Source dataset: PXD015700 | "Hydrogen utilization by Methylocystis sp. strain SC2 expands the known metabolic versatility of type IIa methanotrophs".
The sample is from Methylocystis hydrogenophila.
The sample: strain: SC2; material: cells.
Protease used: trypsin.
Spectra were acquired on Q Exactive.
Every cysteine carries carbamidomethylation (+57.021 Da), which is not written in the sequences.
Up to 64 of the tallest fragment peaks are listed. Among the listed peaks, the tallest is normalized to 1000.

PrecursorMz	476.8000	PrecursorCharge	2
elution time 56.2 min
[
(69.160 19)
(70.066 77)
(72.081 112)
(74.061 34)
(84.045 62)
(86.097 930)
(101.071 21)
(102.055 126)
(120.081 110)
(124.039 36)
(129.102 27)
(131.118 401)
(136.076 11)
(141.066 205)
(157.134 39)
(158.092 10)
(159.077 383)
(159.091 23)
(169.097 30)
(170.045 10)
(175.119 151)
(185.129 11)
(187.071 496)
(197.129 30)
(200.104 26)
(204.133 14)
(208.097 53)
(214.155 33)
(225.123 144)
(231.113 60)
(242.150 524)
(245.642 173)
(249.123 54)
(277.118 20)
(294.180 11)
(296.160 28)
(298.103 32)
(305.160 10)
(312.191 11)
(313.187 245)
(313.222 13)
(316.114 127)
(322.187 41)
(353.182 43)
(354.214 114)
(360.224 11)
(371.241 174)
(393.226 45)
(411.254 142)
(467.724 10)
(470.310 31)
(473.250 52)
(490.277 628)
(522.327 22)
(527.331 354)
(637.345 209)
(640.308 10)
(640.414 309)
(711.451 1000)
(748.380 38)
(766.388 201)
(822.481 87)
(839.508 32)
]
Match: LQALGVPVR - near certain, 99%
Modified residues: none
Elemental formula: C43H77N13O11
Calculated monoisotopic mass: 951.5866 Da
Matched intensity: 54%
Bonds covered: 7 of 8
From protein: Adenine phosphoribosyltransferase (apt, A0A3G8M7W8)
Location: 159-167
Neutral mass: 951.585 Da
Peak assignments: 70.066 is imm(P) | 72.081 is imm(V) | 84.045 is imm(Q-NH3) | 86.097 is imm(L/I) | 101.071 is imm(Q) | 157.134 is internal AL-CO | 158.092 is y1-NH3 | 175.119 is y1 | 185.129 is internal AL | 197.129 is internal VP | 200.104 is internal QA | 214.155 is a2 | 225.123 is b2-NH3 | 242.150 is b2 | 296.160 is b3-NH3 | 313.187 is b3 | 354.214 is y3-NH3 | 371.241 is y3 | 470.310 is y4 | 527.331 is y5 | 640.414 is y6 | 711.451 is y7 | 822.481 is y8-NH3 | 839.508 is y8